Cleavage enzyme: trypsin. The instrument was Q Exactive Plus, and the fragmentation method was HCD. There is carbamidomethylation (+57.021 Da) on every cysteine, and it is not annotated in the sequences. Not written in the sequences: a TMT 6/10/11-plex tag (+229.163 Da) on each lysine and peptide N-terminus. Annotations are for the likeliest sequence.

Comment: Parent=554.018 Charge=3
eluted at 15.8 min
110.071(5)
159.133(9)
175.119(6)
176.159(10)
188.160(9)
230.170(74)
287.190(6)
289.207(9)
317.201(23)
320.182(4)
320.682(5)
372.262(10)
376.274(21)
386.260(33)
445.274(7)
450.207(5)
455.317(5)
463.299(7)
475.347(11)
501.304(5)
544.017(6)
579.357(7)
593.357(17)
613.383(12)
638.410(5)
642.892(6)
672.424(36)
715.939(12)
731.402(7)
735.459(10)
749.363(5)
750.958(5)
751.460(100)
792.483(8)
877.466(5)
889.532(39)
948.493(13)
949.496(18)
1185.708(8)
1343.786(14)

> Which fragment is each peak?
230.170	tag ion
289.207	a1
317.201	b1
376.274	y1
386.260	b3 2+
445.274	y6 2+
455.317	int PK
463.299	b5 2+
475.347	y2
593.357	b7 2+
638.410	y3
642.892	b8 2+
672.424	y8 2+
735.459	y4
792.483	y5
889.532	y6
1185.708	b7

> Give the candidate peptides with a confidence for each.
SPKPGPYVK (0.99)

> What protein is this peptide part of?
Adenylyl cyclase-associated protein (CAP2, A0A8V0YFL6), residues 193 to 201; the same sequence is also encoded elsewhere (other genes: 1).